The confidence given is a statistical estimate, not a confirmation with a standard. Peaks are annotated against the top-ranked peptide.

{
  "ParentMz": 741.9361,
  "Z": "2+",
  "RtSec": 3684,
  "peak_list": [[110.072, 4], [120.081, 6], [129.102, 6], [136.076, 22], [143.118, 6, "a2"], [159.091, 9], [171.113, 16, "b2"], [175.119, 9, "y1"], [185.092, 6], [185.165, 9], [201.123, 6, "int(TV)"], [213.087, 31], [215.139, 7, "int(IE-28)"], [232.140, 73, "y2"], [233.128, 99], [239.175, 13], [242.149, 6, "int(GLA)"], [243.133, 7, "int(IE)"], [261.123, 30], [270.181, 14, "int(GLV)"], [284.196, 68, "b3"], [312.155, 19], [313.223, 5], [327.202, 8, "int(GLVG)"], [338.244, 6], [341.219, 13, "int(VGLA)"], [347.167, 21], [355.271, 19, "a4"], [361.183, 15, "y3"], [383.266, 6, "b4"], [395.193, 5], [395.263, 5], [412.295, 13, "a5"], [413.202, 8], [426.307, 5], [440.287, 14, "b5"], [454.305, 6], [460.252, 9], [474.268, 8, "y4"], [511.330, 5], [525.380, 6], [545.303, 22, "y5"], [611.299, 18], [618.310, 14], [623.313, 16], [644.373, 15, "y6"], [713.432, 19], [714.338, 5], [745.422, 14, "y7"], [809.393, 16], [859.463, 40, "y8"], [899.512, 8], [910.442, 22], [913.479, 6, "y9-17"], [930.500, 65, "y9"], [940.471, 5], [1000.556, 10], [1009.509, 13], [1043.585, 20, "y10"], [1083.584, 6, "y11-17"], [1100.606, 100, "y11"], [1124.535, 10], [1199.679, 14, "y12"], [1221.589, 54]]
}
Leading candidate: LGLVGLANTVAIEGR, 0.99
Elemental formula: C65H115N19O20 | Monoisotopic mass: 1481.8566 Da | Mass error: +0.7 ppm | Share of listed intensity explained: 53% | Backbone bonds with an ion: 13 of 14 | Organism: Psylliodes chrysocephalus | Observed mass: 1481.858 Da | Residues the ladder does not order: L1-G2

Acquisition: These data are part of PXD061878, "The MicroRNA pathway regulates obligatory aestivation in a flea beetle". This sample is of Psylliodes chrysocephalus origin. Recorded for this sample: material: whole body, adult females (pool of 4). The peptides come from proteins digested with trypsin. Measured on Q Exactive (HCD).